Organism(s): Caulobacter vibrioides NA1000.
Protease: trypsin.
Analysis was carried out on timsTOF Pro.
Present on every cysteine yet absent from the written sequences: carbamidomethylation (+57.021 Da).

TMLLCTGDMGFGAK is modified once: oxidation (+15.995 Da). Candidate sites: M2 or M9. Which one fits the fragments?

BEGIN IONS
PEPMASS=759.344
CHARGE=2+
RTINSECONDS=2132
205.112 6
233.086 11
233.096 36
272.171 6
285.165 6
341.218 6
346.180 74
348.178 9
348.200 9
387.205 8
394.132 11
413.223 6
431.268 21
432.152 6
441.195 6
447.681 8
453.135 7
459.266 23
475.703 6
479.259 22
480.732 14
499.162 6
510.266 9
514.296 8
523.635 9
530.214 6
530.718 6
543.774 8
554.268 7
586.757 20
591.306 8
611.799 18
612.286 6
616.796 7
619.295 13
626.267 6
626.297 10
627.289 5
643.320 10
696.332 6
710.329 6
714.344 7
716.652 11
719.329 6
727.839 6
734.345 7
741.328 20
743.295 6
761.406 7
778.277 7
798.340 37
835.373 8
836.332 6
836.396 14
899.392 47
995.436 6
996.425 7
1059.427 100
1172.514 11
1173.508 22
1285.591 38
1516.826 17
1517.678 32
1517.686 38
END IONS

The residue carrying it is M9: TMLLCTGDM[Oxidation]GFGAK. Localization to M9 is in line with b_3 at 346.180, y_9 at 899.392 and y_10 at 1059.427; localization to M2 is not.

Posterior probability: 0.99
Peak annotations:
mz,ion
233.096,b_2
346.180,b_3
387.205,LLC internal
431.268,a_4
441.195,y_9-H2O++
459.266,b_4
479.259,y_5
530.214,y_10++
530.718,y_10++ isotope
586.757,y_11++
619.295,b_5
626.297,y_6
734.345,y_8-CH4SO
741.328,y_7
798.340,y_8
899.392,y_9
1059.427,y_10
1172.514,y_11
1285.591,y_12
1517.678,prec